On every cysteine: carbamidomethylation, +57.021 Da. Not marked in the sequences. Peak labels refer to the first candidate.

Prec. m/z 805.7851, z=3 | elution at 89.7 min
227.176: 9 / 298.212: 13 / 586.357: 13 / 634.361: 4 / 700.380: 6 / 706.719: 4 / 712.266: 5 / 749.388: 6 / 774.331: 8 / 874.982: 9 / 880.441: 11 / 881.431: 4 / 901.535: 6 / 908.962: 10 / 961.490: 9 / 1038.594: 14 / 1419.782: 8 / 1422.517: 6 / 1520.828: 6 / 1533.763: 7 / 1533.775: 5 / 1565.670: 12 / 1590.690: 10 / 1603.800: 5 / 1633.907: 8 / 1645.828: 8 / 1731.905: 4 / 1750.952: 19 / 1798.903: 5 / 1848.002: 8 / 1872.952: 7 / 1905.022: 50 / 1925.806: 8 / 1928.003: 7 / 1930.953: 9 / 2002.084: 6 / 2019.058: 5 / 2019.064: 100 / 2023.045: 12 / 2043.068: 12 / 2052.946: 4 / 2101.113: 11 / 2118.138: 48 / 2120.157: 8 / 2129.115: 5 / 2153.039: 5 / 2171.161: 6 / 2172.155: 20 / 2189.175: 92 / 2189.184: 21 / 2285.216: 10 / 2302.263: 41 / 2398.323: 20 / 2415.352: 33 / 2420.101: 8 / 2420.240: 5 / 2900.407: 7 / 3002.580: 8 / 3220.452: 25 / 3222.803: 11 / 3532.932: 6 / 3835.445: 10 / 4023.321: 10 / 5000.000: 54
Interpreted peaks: 227.176 is b(2) | 298.212 is b(3) | 706.719 is y(19)^3 | 874.982 is y(15)^2 | 901.535 is y(8) | 1038.594 is y(9) | 1419.782 is y(12) | 1520.828 is y(13) | 1633.907 is y(14) | 1731.905 is y(15)-17 | 1848.002 is y(16) | 1905.022 is y(17) | 2019.064 is y(18) | 2043.068 is b(19) | 2101.113 is y(19)-17 | 2118.138 is y(19) | 2171.161 is y(20)-18 | 2172.155 is y(20)-17 | 2189.175 is y(20) | 2285.216 is y(21)-17 | 2302.263 is y(21) | 2415.352 is precursor
Candidate sequences:
* ILAVNGVDLTHMLHTDVVNLIK, near certain, 99%
Mods: none | Theoretical neutral mass: 2414.3356 Da | Mass error: -0.9 ppm | Intensity explained: 55% | Cleavages seen: 13 of 21 | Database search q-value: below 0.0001 | Order taken from the database: H11-L13, T15-N19, L20-K22

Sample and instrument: The sample derives from Adineta vaga. The protein sample was treated with trypsin for digestion. The instrument in this experiment was timsTOF Pro.